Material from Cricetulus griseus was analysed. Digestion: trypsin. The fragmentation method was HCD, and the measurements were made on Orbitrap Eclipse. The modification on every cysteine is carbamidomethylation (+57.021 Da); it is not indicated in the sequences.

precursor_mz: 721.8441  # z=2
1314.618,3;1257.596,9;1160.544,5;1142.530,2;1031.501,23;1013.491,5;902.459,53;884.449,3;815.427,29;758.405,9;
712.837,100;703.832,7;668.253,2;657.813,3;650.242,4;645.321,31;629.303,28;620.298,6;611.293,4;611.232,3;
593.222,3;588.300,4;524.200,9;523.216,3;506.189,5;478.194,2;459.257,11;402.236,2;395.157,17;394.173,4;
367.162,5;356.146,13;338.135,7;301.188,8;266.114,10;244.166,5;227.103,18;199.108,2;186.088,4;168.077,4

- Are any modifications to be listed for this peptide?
  No.

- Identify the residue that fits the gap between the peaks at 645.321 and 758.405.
  The residue matching the gap of 113.084 is leucine or isoleucine (L/I), residue mass 113.084.

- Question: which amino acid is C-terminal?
  K = lysine.

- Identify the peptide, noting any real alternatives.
  - QGPEESGLGEGTGPK (99%)

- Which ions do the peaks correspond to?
  168.08 b2-18
186.09 b2
199.11 int(PE-28)
227.10 int(PE)
244.17 y2
266.11 b3-17
301.19 y3
338.14 int(PEE-18)
356.15 int(PEE)
394.17 b4-18
395.16 b4-17
402.24 y4
459.26 y5
523.22 b5-18
524.20 b5-17
588.30 y6
611.23 b6-17
620.30 y13-18^2
629.30 y13^2
645.32 y7
657.81 y14^2
668.25 b7-17
712.84 parent-18^2
758.41 y8
815.43 y9
884.45 y10-18
902.46 y10
1013.49 y11-18
1031.50 y11
1142.53 y12-18
1160.54 y12
1257.60 y13
1314.62 y14